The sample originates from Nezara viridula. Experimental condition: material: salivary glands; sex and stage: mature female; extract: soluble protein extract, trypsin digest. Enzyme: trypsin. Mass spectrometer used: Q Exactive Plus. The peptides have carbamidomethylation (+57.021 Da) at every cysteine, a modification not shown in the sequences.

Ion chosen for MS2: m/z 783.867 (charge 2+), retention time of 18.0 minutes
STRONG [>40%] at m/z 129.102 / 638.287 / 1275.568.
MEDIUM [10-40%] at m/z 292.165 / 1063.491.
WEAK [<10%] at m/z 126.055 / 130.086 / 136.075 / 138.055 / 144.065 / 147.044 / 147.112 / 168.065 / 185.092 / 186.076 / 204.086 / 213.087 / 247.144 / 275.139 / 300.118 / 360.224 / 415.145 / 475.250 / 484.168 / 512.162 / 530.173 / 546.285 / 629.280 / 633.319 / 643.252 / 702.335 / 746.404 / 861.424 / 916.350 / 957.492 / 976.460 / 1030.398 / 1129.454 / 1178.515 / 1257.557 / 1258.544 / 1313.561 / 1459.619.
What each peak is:
129.102: y1-H2O
130.086: y1-NH3
136.075: immonium Y
147.112: y1
185.092: internal PD-CO
213.087: internal PD
275.139: b2-NH3
292.165: b2
300.118: internal PDS
360.224: y3
415.145: internal PDSD
475.250: y4
530.173: internal PDSDD
546.285: y5
629.280: y12-H2O^2
633.319: y6
638.287: y12^2
643.252: internal PDSDDL
702.335: y13^2
746.404: y7
861.424: y8
976.460: y9
1063.491: y10
1178.515: y11
1257.557: y12-H2O
1258.544: y12-NH3
1275.568: y12
What it could be:
  YKPDSDDLSADNVK, 99%
PTMs: none
Matched intensity: 86%
Cleavages seen: 12 of 13
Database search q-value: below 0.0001
Source protein: Protein disulfide-isomerase (NEZAVI_LOCUS9495, A0A9P0HDX3)
Residues: 328-341
Taxon: Nezara viridula
Observed mass: 1565.719 Da